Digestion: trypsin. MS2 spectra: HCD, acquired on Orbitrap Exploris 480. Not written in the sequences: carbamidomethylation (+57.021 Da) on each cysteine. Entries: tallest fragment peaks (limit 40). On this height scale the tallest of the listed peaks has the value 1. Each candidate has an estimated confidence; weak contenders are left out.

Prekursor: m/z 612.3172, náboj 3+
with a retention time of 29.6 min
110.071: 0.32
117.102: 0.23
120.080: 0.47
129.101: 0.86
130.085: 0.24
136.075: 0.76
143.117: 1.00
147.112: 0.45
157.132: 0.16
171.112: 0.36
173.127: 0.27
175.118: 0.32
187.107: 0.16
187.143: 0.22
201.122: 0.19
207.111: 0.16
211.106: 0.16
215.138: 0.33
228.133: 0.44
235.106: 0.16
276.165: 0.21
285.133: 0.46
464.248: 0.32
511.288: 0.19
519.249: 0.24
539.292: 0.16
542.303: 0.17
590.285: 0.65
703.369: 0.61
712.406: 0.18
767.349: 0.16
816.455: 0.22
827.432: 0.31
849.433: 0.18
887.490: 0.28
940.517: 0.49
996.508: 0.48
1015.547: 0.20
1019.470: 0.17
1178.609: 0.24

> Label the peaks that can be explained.
136.075 is imm Y, 143.117 is a2, 171.112 is b2, 175.118 is y1, 276.165 is y2, 519.249 is y4, 590.285 is y5, 703.369 is y6, 816.455 is y7, 887.490 is y8, 1015.547 is y9, 1019.470 is b9, 1178.609 is y10

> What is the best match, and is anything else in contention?
AVDNEKYQALLANETR
Certainty: almost certain
Not ruled out: none close

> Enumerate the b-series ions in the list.
b2 and b9.

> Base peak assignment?
The identity of the m/z 143.117 peak is a2: the first 2 residues (AV), charge 1+, minus CO.

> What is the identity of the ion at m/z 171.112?
At m/z 171.112: b2, corresponding to the first 2 residues (AV), charge 1+.